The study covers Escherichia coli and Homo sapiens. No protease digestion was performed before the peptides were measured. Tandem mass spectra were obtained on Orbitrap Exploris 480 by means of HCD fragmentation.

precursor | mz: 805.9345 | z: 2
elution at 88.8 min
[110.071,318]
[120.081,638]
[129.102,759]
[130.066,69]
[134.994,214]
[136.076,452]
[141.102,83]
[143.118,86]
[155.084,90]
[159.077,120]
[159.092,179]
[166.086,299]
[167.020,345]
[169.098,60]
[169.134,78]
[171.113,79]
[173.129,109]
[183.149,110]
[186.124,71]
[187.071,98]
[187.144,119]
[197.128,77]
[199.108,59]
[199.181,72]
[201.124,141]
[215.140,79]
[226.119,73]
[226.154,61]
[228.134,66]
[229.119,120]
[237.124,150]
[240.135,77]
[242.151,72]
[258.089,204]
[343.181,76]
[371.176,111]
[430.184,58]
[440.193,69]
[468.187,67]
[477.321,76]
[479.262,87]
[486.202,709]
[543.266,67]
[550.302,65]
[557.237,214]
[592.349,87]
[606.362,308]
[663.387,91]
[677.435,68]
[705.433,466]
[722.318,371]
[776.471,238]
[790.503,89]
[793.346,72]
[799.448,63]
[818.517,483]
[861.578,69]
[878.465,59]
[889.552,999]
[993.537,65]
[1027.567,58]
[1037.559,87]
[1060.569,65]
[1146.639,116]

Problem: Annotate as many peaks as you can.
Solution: imm(H) at 110.071, imm(F) at 120.081, y1 at 166.086, a2 at 199.181, int. APG at 226.119, y2 at 237.124, int. PGC at 258.089, int. PGCL at 371.176, b4 at 477.321, int. IHEV at 479.262, int. PGCLD at 486.202, int. PGCLDA at 557.237, b5 at 606.362, a6 at 677.435, b6 at 705.433, y7 at 722.318, y8 at 793.346, b7 at 818.517, b8 at 889.552, b11 at 1146.639

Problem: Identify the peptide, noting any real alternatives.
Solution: LLIHEVLAPGCLDAF
Conf.: confident, 99%

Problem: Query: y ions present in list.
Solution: y1, y2, y7 and y8.

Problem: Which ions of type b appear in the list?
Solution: b4, b5, b6, b7, b8 and b11.

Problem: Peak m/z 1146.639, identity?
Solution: Ion: b11. m/z: 1146.639. Corresponds to the first 11 residues (LLIHEVLAPGC), charge 1+.

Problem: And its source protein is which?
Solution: Glutathione S-transferase P (GSTP1, P09211, Homo sapiens), residues 160 to 174.